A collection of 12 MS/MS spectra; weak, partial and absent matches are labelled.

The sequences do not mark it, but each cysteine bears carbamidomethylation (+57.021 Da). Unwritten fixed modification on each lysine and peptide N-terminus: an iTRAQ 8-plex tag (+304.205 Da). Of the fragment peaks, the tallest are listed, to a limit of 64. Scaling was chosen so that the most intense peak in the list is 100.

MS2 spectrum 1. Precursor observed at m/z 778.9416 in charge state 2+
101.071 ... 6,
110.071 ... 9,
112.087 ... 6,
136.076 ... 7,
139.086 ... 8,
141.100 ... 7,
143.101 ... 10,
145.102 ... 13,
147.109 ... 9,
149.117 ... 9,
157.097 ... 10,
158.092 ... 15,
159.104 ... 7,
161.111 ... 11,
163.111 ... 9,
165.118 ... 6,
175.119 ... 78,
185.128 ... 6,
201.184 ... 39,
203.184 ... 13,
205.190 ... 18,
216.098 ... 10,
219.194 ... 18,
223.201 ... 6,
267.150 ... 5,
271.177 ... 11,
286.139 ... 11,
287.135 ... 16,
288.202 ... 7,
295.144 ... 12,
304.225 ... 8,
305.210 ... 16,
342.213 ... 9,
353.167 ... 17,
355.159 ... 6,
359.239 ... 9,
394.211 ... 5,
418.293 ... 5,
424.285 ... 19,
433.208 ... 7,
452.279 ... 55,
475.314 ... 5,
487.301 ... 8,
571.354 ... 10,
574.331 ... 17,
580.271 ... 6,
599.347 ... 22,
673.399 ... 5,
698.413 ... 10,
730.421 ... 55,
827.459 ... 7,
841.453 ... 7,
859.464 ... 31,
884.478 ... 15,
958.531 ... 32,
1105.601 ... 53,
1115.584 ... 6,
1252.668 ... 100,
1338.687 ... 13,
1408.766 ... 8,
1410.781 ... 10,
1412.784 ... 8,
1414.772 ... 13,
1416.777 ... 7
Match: FFVEGVSQALR
Confidence: 0.99
Close rivals: none in contention
Calculated monoisotopic mass: 1555.8665 Da
Precursor mass error: +1.4 ppm
Organism: Phaeodactylum tricornutum
Assignments: imm Q (101.071), imm R-NH3 (112.087), int(GV) (157.097), y1-NH3+ (158.092), y1+ (175.119), int(AL) (185.128), int(SQ) (216.098), y2-NH3+ (271.177), int(VEG) (286.139), int(SQA) (287.135), y2+ (288.202), intact tag (305.210), y3-NH3+ (342.213), y3+ (359.239), a1+ (424.285), int(FVEG) (433.208), b1+ (452.279), y4+ (487.301), a2+ (571.354), y5+ (574.331), b2+ (599.347), y6+ (673.399), b3+ (698.413), y7+ (730.421), b4+ (827.459), y8-H2O+ (841.453), y8+ (859.464), b5+ (884.478), y9+ (958.531), y10+ (1105.601)

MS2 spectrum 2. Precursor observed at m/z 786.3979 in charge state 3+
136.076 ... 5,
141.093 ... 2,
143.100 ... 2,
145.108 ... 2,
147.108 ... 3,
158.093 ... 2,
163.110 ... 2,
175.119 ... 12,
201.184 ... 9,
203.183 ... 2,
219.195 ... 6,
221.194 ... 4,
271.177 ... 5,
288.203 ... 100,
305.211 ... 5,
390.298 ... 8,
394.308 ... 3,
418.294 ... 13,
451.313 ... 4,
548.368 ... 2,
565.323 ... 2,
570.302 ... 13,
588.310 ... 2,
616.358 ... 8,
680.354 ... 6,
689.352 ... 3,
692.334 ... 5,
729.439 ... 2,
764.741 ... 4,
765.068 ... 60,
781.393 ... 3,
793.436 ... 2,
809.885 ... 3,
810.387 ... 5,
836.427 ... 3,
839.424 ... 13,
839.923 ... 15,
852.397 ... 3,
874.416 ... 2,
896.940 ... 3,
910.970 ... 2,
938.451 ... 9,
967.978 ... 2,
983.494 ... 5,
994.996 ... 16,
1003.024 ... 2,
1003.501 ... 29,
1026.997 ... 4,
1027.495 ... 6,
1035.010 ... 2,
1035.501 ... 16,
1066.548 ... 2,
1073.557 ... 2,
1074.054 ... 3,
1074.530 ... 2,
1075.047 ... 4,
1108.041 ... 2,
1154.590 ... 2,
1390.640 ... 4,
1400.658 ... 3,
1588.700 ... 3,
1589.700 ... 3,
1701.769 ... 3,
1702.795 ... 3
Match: IM(+15.99)DLFYDRFFTNADLR
Confidence: 0.99
Close rivals: none in contention
Calculated monoisotopic mass: 2356.1829 Da
Precursor mass error: -4.7 ppm
Organism: Phaeodactylum tricornutum
Assignments: imm Y (136.076), y1-NH3+ (158.093), y1+ (175.119), y2-NH3+ (271.177), y2+ (288.203), intact tag (305.211), a1+ (390.298), b1+ (418.294), y9++ (570.302), y5+ (588.310), b3-CH4SO+ (616.358), b3+ (680.354), y6+ (689.352), parent-CH4SO+++ (765.068), b4+ (793.436), y7+ (836.427), y13++ (839.424), y13++ isotope (839.923), y14++ (896.940), y8+ (983.494), b14-NH3++ (1026.997), b14-NH3++ isotope (1027.495), b14++ (1035.501), y11-NH3+ (1400.658)

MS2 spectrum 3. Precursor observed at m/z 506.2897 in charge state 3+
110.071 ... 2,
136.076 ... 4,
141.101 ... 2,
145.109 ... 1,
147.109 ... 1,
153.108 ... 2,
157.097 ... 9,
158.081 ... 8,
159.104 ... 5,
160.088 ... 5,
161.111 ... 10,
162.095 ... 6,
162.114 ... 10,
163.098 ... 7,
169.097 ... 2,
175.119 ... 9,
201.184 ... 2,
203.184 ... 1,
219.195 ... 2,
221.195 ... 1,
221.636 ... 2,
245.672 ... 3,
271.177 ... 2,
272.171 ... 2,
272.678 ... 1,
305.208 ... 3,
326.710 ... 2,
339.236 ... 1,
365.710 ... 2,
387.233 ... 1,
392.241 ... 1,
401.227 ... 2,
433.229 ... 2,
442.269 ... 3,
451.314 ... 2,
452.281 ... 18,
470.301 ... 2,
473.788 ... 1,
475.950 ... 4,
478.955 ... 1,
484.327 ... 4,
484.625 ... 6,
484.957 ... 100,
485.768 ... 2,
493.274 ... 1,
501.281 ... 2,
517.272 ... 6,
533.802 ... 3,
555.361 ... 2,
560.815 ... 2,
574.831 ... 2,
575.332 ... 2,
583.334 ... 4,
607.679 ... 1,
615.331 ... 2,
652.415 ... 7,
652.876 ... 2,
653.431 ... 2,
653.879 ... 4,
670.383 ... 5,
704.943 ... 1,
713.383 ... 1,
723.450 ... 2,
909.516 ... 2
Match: M(+15.99)RGEAPAPVIR
Confidence: 0.90
Close rivals: none in contention
Calculated monoisotopic mass: 1515.8498 Da
Precursor mass error: -1.7 ppm
Organism: Phaeodactylum tricornutum
Assignments: y1+ (175.119), y2-NH3+ (271.177), y6++ (326.710), b5++ (433.229), y4+ (484.327), parent-CH4SO+++ (484.957), b7++ (517.272), y5+ (555.361), b9++ (615.331), y6+ (652.415), y7+ (723.450), y9+ (909.516)

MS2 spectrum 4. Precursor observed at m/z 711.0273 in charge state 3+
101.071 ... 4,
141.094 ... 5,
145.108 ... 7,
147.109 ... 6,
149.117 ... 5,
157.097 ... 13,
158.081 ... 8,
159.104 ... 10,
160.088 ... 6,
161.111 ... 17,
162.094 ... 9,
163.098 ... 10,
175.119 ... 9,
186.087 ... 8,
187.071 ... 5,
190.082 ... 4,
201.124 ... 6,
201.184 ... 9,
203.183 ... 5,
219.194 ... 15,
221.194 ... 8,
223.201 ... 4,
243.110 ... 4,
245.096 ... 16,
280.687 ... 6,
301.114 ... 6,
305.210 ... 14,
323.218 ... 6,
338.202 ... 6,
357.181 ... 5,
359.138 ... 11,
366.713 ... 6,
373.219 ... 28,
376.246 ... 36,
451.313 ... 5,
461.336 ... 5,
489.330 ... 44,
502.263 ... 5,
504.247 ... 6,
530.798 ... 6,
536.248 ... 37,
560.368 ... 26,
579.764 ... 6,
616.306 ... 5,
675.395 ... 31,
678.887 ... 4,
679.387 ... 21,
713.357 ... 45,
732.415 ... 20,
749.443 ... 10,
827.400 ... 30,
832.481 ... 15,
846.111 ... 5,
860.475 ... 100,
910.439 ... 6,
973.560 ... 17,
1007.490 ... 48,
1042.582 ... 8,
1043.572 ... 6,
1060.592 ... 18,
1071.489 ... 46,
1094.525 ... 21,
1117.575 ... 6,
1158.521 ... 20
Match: AIADGQISPM(+15.99)NPNEPTR
Confidence: 0.99
Close rivals: none in contention
Calculated monoisotopic mass: 2130.0682 Da
Precursor mass error: -3.8 ppm
Organism: Phaeodactylum tricornutum
Assignments: imm Q (101.071), y1+ (175.119), int(GQ) (186.087), int(AD) (187.071), int(IS) (201.124), int(PM(+15.99)) (245.096), int(DGQ) (301.114), intact tag (305.210), y6++ (357.181), int(PM(+15.99)N) (359.138), y3+ (373.219), b1+ (376.246), a2+ (461.336), b2+ (489.330), y4+ (502.263), y9-CH4SO++ (504.247), y9++ (536.248), b3+ (560.368), y10++ (579.764), y5+ (616.306), b4+ (675.395), y6+ (713.357), b5+ (732.415), y7+ (827.400), a6+ (832.481), b6+ (860.475), y8-CH4SO+ (910.439), b7+ (973.560), y9-CH4SO+ (1007.490), b8-H2O+ (1042.582), b8-NH3+ (1043.572), b8+ (1060.592), y9+ (1071.489), y10-CH4SO+ (1094.525), y10+ (1158.521)

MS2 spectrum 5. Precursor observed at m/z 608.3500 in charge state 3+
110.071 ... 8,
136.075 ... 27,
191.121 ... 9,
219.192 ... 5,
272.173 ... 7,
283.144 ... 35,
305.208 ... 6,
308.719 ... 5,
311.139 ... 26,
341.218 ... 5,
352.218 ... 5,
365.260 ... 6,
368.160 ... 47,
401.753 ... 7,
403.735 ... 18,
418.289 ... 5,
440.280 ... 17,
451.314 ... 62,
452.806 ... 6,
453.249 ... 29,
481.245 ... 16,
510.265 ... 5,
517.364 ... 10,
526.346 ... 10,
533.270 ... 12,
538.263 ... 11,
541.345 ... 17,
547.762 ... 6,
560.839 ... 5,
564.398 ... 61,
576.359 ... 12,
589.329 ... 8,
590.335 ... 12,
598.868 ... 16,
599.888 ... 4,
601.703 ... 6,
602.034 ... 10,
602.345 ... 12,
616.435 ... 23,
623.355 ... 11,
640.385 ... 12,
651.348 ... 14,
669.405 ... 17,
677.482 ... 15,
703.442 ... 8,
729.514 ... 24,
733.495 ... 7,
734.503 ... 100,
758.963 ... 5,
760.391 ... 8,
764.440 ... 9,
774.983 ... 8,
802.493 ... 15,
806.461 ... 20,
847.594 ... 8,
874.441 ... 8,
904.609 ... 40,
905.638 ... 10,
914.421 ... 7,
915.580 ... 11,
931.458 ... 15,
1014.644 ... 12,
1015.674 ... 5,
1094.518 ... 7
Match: LVVLYGNGGLSDVGR
Confidence: 0.99
Close rivals: none in contention
Calculated monoisotopic mass: 1822.0256 Da
Precursor mass error: +1.4 ppm
Organism: Phaeodactylum tricornutum
Assignments: imm Y (136.075), b1+ (418.289), b2+ (517.364), y5+ (533.270), y11++ (547.762), parent-H2O+++ (602.345), b3+ (616.435), b4+ (729.514), y8+ (760.391), y9+ (874.441), y10-NH3+ (914.421), y10+ (931.458), y11+ (1094.518)

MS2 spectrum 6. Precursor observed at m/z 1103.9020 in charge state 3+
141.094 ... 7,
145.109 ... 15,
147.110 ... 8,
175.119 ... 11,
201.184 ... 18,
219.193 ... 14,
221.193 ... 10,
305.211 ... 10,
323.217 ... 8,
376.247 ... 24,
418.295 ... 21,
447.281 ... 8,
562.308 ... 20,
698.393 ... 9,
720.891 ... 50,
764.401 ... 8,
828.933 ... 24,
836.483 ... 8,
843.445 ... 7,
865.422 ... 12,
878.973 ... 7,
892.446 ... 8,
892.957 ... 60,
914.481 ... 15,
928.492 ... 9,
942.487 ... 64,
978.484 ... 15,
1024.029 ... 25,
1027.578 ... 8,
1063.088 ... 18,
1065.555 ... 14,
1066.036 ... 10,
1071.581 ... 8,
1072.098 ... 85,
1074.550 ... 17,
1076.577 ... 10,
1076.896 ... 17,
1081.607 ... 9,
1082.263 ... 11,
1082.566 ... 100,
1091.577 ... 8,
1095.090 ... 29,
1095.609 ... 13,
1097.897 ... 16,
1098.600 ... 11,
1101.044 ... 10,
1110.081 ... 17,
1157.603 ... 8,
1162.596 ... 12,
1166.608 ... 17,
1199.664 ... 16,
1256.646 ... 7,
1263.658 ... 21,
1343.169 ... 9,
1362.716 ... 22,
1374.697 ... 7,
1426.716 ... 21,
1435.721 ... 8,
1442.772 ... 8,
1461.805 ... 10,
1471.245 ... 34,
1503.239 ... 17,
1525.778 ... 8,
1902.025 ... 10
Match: AADTKTEDSEQVYTALAELETLM(+15.99)R
Confidence: 0.99
Close rivals: none in contention
Calculated monoisotopic mass: 3308.6907 Da
Precursor mass error: -2.0 ppm
Organism: Phaeodactylum tricornutum
Assignments: y1+ (175.119), intact tag (305.211), b1+ (376.247), b2+ (447.281), b3+ (562.308), b8++ (720.891), b9++ (764.401), b10++ (828.933), b11++ (892.957), b12++ (942.487), y8+ (978.484), b13++ (1024.029), y9-CH4SO+ (1027.578), b14-H2O++ (1065.555), b14-NH3++ (1066.036), b14++ (1074.550), parent-CH4SO+++ (1082.566), y9+ (1091.577), parent-H2O+++ (1097.897), b15-H2O++ (1101.044), b15++ (1110.081), b16-H2O++ (1157.603), y10+ (1162.596), b16++ (1166.608), y11-CH4SO+ (1199.664), y11+ (1263.658), y12-CH4SO+ (1362.716), y21++ (1374.697), y12+ (1426.716), y13+ (1525.778)

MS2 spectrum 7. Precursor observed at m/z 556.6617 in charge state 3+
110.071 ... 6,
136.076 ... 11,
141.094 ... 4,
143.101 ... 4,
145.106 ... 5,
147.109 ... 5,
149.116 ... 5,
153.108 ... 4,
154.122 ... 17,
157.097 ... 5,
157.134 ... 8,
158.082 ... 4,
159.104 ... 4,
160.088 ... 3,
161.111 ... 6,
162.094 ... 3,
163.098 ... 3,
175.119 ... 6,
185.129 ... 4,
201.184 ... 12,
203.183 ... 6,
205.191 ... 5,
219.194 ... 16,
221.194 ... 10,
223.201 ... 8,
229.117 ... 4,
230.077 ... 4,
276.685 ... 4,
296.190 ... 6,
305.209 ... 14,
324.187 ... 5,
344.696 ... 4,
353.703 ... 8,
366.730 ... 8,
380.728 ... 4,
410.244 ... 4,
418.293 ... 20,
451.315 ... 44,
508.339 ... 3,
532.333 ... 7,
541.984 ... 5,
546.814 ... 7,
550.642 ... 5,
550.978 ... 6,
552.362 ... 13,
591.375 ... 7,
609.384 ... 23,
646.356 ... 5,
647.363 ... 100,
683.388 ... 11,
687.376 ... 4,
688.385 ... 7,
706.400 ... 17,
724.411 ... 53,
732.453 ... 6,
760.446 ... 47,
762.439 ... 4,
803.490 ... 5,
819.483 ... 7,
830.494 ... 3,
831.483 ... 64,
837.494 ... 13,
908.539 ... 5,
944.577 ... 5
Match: LGGDIALDGTK
Confidence: 0.99
Close rivals: none in contention
Calculated monoisotopic mass: 1666.9715 Da
Precursor mass error: -4.9 ppm
Organism: Phaeodactylum tricornutum
Assignments: int(IA-CO) (157.134), int(IA) (185.129), int(DI) (229.117), int(GGD) (230.077), y2++ (276.685), y3-H2O++ (296.190), intact tag (305.209), y4-H2O++ (353.703), y5-H2O++ (410.244), b1+ (418.293), y1+ (451.315), b3+ (532.333), y2+ (552.362), y3-H2O+ (591.375), y3+ (609.384), b4+ (647.363), y4-H2O+ (706.400), y4+ (724.411), a5+ (732.453), b5+ (760.446), a6+ (803.490), y5-H2O+ (819.483), b6+ (831.483), y5+ (837.494), y6+ (908.539)

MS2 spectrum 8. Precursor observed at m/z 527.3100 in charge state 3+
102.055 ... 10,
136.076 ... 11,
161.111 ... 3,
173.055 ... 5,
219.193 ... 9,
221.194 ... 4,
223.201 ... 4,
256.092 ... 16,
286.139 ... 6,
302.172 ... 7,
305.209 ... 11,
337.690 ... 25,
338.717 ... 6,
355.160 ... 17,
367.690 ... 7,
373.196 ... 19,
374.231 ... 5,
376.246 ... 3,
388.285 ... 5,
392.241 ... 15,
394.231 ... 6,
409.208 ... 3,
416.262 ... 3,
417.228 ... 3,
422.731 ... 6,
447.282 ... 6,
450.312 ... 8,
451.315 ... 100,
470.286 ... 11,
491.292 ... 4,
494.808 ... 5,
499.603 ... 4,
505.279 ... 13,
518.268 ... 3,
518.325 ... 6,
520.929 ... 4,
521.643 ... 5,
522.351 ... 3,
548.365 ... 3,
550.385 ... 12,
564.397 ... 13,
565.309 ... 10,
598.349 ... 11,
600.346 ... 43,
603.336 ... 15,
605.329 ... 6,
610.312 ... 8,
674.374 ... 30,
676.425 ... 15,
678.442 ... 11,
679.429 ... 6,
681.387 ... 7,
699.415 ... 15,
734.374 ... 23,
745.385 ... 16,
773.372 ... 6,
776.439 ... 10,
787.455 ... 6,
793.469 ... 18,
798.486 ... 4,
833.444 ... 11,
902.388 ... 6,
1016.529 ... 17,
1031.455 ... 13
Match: SPNALDNIK
Confidence: 0.99
Close rivals: none in contention
Calculated monoisotopic mass: 1578.9191 Da
Precursor mass error: -6.9 ppm
Organism: Phaeodactylum tricornutum
Assignments: intact tag (305.209), b1+ (392.241), y1+ (451.315), parent-NH3+++ (521.643), y2+ (564.397), b3+ (603.336), b4+ (674.374), y3+ (678.442), y4-NH3+ (776.439), b5+ (787.455), y4+ (793.469), b7+ (1016.529)

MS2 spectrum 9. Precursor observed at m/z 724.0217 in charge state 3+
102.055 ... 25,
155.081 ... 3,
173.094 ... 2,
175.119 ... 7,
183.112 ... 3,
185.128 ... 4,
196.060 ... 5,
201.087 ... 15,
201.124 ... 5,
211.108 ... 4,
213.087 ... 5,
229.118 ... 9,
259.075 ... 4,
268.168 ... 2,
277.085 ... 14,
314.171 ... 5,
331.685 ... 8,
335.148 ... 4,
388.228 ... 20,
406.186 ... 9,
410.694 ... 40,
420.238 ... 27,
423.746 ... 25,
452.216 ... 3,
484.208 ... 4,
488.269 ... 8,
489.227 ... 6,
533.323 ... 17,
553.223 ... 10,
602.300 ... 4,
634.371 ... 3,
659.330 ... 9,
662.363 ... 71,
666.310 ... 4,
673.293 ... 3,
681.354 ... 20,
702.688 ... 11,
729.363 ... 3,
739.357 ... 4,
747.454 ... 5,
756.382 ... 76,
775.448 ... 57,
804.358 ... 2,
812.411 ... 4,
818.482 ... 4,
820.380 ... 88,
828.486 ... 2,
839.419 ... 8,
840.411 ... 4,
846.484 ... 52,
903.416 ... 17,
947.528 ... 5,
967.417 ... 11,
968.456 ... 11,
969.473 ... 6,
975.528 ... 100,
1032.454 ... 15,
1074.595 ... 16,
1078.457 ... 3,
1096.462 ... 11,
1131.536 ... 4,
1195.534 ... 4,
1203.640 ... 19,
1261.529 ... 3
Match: DIELAEVEM(+15.99)PGLM(+15.99)ACR
Confidence: 0.99
Close rivals: none in contention
Calculated monoisotopic mass: 2169.0423 Da
Precursor mass error: +0.5 ppm
Organism: Phaeodactylum tricornutum
Assignments: imm E (102.055), int(PG) (155.081), y1+ (175.119), int(LA) (185.128), int(AE) (201.087), int(EV-CO) (201.124), int(EV-H2O) (211.108), int(EV) (229.118), int(EM(+15.99)-H2O) (259.075), int(EM(+15.99)) (277.085), int(ELA) (314.171), y2+ (335.148), y3+ (406.186), y7++ (410.694), b1+ (420.238), y8++ (484.208), y4-CH4SO+ (489.227), b2+ (533.323), y4+ (553.223), a3+ (634.371), y6-CH4SO+ (659.330), b3+ (662.363), y5+ (666.310), parent-CH4SO+++ (702.688), a4+ (747.454), y7-CH4SO+ (756.382), b4+ (775.448), y7+ (820.380), b5-H2O+ (828.486), b5+ (846.484), y8-CH4SO+ (903.416), a6+ (947.528), y8+ (967.417), b6+ (975.528), y9-CH4SO+ (1032.454), b7+ (1074.595), y9-H2O+ (1078.457), y9+ (1096.462), y10+ (1195.534), b8+ (1203.640)

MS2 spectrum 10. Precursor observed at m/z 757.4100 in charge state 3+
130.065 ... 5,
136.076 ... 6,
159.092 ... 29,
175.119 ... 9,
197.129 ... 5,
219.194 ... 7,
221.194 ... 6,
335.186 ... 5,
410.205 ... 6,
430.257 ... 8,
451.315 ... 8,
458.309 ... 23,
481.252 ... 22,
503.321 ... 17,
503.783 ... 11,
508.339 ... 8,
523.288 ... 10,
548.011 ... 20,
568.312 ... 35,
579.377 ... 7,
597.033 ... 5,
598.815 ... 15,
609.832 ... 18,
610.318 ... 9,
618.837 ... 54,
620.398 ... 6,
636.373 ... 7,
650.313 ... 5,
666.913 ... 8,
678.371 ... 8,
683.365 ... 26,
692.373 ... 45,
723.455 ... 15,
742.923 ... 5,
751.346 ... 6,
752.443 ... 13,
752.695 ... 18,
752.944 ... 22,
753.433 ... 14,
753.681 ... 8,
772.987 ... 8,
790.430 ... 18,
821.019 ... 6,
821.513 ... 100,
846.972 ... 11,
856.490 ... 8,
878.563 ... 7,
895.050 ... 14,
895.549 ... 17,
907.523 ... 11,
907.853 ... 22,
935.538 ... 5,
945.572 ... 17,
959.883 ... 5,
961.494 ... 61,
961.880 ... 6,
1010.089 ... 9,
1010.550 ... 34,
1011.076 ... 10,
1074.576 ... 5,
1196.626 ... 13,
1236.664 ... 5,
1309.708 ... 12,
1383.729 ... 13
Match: TTIFDQWLPLTGTESTR
Confidence: 0.90
Close rivals: none in contention
Calculated monoisotopic mass: 2269.1897 Da
Precursor mass error: +8.1 ppm
Organism: Phaeodactylum tricornutum
Assignments: imm W (159.092), y1+ (175.119), y9++ (481.252), b3+ (620.398), y6+ (650.313), y9+ (961.494), b6+ (1010.550), y10+ (1074.576), b7+ (1196.626), b8+ (1309.708)

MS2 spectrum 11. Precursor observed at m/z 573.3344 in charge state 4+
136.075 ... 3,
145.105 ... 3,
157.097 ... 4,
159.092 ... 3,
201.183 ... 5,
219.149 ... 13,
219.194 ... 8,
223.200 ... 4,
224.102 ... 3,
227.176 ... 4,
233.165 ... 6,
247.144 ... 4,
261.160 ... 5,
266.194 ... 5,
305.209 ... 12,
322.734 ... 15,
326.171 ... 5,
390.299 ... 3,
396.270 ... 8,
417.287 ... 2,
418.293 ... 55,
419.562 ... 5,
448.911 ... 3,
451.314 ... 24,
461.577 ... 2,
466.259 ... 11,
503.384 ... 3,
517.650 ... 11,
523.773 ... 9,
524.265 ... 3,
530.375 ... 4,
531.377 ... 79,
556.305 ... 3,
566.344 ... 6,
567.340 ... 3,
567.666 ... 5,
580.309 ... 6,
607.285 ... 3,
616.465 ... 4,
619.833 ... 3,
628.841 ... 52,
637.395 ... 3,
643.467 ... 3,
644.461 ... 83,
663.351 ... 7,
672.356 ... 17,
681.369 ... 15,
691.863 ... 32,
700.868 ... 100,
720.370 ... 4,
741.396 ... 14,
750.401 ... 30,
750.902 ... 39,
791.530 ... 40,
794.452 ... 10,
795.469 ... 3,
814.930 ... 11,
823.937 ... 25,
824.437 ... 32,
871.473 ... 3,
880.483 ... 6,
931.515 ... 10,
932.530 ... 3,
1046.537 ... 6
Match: IILFVGSPLDHLDDK
Confidence: 0.99
Close rivals: none in contention
Calculated monoisotopic mass: 2289.3194 Da
Precursor mass error: -4.8 ppm
Organism: Phaeodactylum tricornutum
Assignments: int(VG) (157.097), int(FV-CO) (219.149), int(IL) (227.176), int(LF-CO) (233.165), int(FV) (247.144), int(LF) (261.160), intact tag (305.209), int(PLD) (326.171), a1+ (390.299), b1+ (418.293), y8+++ (419.562), y1+ (451.314), y5++ (466.259), a2+ (503.384), y6++ (523.773), b2+ (531.377), y2+ (566.344), y7++ (580.309), a3+ (616.465), y8-H2O++ (619.833), y8++ (628.841), b3+ (644.461), y9++ (672.356), y3+ (681.369), y10-H2O++ (691.863), y10++ (700.868), y11-H2O++ (741.396), y11++ (750.401), y11++ isotope (750.902), b4+ (791.530), y4+ (794.452), y12-H2O++ (814.930), y12++ (823.937), y12++ isotope (824.437), y13-H2O++ (871.473), y13++ (880.483), y5+ (931.515), y6+ (1046.537)

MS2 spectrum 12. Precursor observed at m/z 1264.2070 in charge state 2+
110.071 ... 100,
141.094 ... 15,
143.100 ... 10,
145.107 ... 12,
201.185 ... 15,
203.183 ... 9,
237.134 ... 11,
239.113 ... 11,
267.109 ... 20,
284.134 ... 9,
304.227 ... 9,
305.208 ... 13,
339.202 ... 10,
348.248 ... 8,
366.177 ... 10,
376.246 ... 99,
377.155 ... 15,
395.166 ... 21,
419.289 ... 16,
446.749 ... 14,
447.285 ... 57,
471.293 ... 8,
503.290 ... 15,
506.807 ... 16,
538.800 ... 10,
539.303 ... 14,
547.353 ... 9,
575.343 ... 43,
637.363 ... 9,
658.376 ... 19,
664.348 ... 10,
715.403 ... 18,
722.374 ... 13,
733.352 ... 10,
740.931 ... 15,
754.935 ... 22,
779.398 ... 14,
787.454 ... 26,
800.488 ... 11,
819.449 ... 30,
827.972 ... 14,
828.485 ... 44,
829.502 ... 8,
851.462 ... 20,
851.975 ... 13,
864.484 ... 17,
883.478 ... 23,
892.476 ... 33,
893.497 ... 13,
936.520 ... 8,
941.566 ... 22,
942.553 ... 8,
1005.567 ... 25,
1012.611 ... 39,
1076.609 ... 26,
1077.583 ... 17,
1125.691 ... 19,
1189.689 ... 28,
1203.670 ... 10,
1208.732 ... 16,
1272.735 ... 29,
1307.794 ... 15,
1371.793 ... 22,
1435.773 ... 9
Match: AAQM(+15.99)GILALM(+15.99)VHEQLGVSLLP
Confidence: 0.30
Close rivals: AAQM(+15.99)GILALM(+15.99)VHEQLGVSLIP 0.30; AAQM(+15.99)GILALM(+15.99)VHEQLGVSIIP 0.30; AAQM(+15.99)GILALM(+15.99)VHEQLGVSILP 0.15
Assignments (best match): imm H (110.071), a1+ (348.248), int(VHE) (366.177), b1+ (376.246), int(HEQ-H2O) (377.155), int(HEQ) (395.166), a2+ (419.289), b2+ (447.285), a3+ (547.353), b3+ (575.343), b4-CH4SO+ (658.376), b5-CH4SO+ (715.403), b4+ (722.374), b5+ (779.398), b6-CH4SO+ (828.485), b13++ (851.462), a6+ (864.484), b6+ (892.476), b7-CH4SO+ (941.566), b7+ (1005.567), b8-CH4SO+ (1012.611), b8+ (1076.609), b9-CH4SO+ (1125.691), b9+ (1189.689), b11-CH4SO+ (1371.793), b11+ (1435.773)

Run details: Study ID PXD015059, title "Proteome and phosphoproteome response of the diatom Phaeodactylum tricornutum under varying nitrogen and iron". Species sampled: Phaeodactylum tricornutum. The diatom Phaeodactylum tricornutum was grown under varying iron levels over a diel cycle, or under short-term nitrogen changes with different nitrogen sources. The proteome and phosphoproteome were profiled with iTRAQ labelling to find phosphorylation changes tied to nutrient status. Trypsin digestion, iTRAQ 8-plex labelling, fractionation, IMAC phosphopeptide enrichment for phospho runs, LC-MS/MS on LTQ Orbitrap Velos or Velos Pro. The proteins underwent trypsin digestion. For these measurements the instrument was LTQ Orbitrap Velos.